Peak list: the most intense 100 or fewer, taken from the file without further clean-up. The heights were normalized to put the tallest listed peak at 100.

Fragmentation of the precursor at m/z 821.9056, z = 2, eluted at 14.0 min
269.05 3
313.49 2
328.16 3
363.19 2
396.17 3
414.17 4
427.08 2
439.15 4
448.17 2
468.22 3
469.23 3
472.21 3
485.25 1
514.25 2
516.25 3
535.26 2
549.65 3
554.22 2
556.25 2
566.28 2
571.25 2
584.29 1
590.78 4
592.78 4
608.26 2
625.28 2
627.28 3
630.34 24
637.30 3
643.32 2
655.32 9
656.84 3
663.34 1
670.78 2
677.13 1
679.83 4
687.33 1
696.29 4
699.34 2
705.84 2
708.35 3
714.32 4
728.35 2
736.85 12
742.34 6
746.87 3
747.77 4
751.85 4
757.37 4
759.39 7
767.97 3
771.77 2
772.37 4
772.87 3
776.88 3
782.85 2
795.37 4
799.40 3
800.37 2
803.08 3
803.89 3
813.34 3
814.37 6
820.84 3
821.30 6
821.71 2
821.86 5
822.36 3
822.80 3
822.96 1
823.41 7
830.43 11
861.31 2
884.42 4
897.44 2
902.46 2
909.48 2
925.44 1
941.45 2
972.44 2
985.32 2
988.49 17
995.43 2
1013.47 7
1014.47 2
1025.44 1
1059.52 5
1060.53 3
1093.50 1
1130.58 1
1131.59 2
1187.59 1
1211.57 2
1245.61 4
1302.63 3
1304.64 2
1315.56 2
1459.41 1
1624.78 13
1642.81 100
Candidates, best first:
1) VAGGGGGGAASAAEPVAESK | very strong, 99%
PTMs: none; Elemental formula: C67H111N21O27; Theoretical neutral mass: 1641.7958 Da; Mass error: +0.5 ppm; Matched intensity: 54%; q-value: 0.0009
Fragment assignments:
363.19 y3
566.28 b9-H2O
584.29 b9
630.34 y6
637.30 b10-H2O
655.32 b10
679.83 y16²⁺
699.34 y17-H2O²⁺
708.35 y17²⁺
728.35 y18-NH3²⁺
736.85 y18²⁺
742.34 b11
759.39 y7
772.37 y19²⁺
772.87 y19²⁺ 13C
795.37 b12-H2O
830.43 y8
884.42 b13
988.49 y10
1013.47 b14
1014.47 b14 13C
1059.52 y11
1060.53 y11 13C
1130.58 y12
1131.59 y12 13C
1187.59 y13
1642.81 precursor

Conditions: The biological material was derived from Arabidopsis thaliana. Experimental condition: material: flower buds; genotype: pPCNA1-PCNA1-TagRFP expressing; treatment: pull-down with RFP-Trap; extract: formaldehyde cross-linked RFP-Trap immunoprecipitate. Protein cleavage by trypsin. Run on timsTOF Pro 2.